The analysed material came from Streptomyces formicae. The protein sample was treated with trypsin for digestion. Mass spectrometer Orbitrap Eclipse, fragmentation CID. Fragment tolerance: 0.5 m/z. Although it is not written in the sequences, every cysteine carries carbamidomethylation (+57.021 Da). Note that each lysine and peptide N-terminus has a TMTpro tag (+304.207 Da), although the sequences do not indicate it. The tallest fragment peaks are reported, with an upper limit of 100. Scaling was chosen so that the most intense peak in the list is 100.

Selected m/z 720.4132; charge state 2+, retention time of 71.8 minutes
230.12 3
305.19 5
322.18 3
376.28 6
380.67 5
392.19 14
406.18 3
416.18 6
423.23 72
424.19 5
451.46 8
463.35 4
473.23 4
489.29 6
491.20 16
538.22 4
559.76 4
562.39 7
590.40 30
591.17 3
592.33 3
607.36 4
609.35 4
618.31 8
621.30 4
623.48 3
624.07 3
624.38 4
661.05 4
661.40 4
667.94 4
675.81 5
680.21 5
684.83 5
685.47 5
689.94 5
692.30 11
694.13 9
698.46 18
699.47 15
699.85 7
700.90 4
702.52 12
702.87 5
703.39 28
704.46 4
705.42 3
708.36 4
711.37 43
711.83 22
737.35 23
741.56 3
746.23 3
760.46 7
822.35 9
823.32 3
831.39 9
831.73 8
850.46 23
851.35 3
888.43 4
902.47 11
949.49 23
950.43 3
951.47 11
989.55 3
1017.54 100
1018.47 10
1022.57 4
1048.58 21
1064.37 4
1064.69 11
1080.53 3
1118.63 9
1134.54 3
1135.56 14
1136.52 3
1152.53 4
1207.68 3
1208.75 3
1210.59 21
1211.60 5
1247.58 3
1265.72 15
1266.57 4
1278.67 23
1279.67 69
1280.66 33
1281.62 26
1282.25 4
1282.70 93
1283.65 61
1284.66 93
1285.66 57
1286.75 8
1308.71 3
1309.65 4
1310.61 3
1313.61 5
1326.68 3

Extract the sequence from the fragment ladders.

In neutral form, the 2+ precursor at m/z 720.4132 has a mass of 1438.812 Da.

y series, read from the C-terminus, starting from water plus a proton (19.018):
y2 322.18: +303.16 = maybe F + R, or M(+15.99) + R; order not shown
y3 423.23: +101.05 = T
y4 538.22: +114.99 = D
y5 609.35: +71.13 = A
y ion 737.35: +128.00 = maybe Q, or A + G; order not shown
y ion 850.46: +113.11 = L/I
y ion 949.49: +99.03 = V
y ion 1048.58: +99.09 = V
Between the last y ion and the whole peptide (MH+): 391.24 = S with the terminal +304.21

b series, N-terminal end first, starting from the mass of a proton (1.007):
b1 392.19: +391.18 = S with the terminal +304.21
b2 491.20: +99.01 = V
b3 590.40: +99.20 = V
b4 703.39: +112.99 = L/I
b5 760.46: +57.07 = G
b6 831.39: +70.93 = A
b7 902.47: +71.08 = A
b8 1017.54: +115.07 = D
b9 1118.63: +101.09 = T
b10 1265.72: +147.09 = F
Remaining mass between the last b ion and MH+ - H2O: 156.09 = R

The peptide that matches is SVVLGAADTFR, with a calculated mass of 1438.810 Da. Note that the steps do not separate L from I.

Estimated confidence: secure
Assignments: 322.18 [y2], 392.19 [b1], 406.18 [y3-NH3], 423.23 [y3], 424.19 [y3 M+1], 463.35 [a2], 473.23 [b2-H2O], 491.20 [b2], 538.22 [y4], 562.39 [a3], 590.40 [b3], 592.33 [y5-NH3], 609.35 [y5], 685.47 [b4-H2O], 703.39 [b4], 704.46 [b4 M+1], 711.37 [parent-H2O++], 737.35 [y7], 760.46 [b5], 831.39 [b6], 850.46 [y8], 851.35 [y8 M+1], 902.47 [b7], 949.49 [y9], 950.43 [y9 M+1], 989.55 [a8], 1017.54 [b8], 1018.47 [b8 M+1], 1048.58 [y10], 1118.63 [b9], 1265.72 [b10], 1266.57 [b10 M+1]